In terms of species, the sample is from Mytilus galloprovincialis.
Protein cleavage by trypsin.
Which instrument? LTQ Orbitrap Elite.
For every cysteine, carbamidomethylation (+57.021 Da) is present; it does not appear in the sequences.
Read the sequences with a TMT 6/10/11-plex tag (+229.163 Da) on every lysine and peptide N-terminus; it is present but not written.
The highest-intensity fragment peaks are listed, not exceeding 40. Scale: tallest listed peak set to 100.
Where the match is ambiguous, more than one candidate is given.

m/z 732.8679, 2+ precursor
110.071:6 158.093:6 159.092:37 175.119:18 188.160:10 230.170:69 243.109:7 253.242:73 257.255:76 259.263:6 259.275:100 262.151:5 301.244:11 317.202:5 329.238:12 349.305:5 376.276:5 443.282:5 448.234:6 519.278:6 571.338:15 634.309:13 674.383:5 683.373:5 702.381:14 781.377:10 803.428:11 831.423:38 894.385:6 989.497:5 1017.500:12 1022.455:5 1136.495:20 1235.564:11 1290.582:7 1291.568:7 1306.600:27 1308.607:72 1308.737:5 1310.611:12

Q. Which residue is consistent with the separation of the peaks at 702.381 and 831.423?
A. A gap of 129.042 fits glutamate (E), residue mass 129.043.

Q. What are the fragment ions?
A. [(230.170, "tag ion"), (831.423, "b5"), (159.092, "Imm-W"), (1136.495, "y8"), (175.119, "y1"), (571.338, "b3"), (702.381, "b4"), (634.309, "y4"), (329.238, "b1"), (1017.500, "b6"), (803.428, "a5"), (301.244, "a1"), (894.385, "y6"), (448.234, "y3"), (158.093, "y1-NH3"), (443.282, "b2"), (674.383, "a4"), (262.151, "y2"), (1022.455, "y7")]

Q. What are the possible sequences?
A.
- VNQMEWWSR (0.99)

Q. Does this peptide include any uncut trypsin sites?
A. No, none.

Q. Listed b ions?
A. b1, b2, b3, b4, b5 and b6.

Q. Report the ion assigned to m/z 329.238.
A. Ion b1 is the peak at m/z 329.238: the first residue (V), charge 1+.